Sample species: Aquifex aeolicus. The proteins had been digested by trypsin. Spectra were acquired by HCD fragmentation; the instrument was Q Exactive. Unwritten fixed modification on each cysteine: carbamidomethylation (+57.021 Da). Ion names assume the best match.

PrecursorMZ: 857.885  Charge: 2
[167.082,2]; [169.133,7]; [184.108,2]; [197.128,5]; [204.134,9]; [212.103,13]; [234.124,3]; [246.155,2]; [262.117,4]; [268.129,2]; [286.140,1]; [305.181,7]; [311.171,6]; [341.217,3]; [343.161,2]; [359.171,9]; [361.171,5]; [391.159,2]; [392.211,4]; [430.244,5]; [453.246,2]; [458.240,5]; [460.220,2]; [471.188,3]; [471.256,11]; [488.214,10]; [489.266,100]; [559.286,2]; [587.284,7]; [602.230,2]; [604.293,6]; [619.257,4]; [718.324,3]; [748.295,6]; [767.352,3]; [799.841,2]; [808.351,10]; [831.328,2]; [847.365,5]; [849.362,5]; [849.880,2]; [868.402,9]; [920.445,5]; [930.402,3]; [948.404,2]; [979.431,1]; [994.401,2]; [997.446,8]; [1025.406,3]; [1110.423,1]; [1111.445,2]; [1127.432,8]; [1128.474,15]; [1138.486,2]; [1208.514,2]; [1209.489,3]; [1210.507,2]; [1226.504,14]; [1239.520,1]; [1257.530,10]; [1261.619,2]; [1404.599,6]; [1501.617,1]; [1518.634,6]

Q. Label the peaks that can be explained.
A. 204.13 [y2]; 305.18 [y3]; 392.21 [y4]; 489.27 [y5]; 604.29 [y6]; 767.35 [y7]; 868.40 [y8]; 997.45 [y9]; 1128.47 [y10]; 1257.53 [y11]; 1404.60 [y12]; 1518.63 [y13]; 808.35 [y14²⁺]; 197.13 [b2]; 311.17 [b3]; 458.24 [b4]; 587.28 [b5]; 718.32 [b6]; 847.37 [b7]; 948.40 [b8]; 1226.50 [b10]; 471.26 [y5-H2O]; 979.43 [y9-H2O]; 1239.52 [y11-H2O]; 1501.62 [y13-NH3]; 799.84 [y14-NH3²⁺]; 930.40 [b8-H2O]; 169.13 [a2]; 430.24 [a4]; 559.29 [a5]; 849.36 [precursor-NH3²⁺]; 184.11 [int. PN-CO]; 212.10 [int. PN]; 234.12 [int. NF-CO]; 262.12 [int. NF]; 268.13 [int. PST-H2O]; 286.14 [int. PST]; 343.16 [int. PSTG]; 359.17 [int. PNF]; 391.16 [int. NFE]; 488.21 [int. PNFE]; 619.26 [int. PNFEM]; 748.30 [int. PNFEME]

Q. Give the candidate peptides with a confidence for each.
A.
  VPNFEMETYDPSTGK (prob. 99%)

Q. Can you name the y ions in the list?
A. y2, y3, y4, y5, y6, y7, y8, y9, y10, y11, y12, y13 and y14.

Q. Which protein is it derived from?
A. Alkyl hydroperoxide reductase C (ahpC1, O66779), residues 22 to 36.

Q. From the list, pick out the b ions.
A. b2, b3, b4, b5, b6, b7, b8 and b10.

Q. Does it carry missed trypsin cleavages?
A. There are none.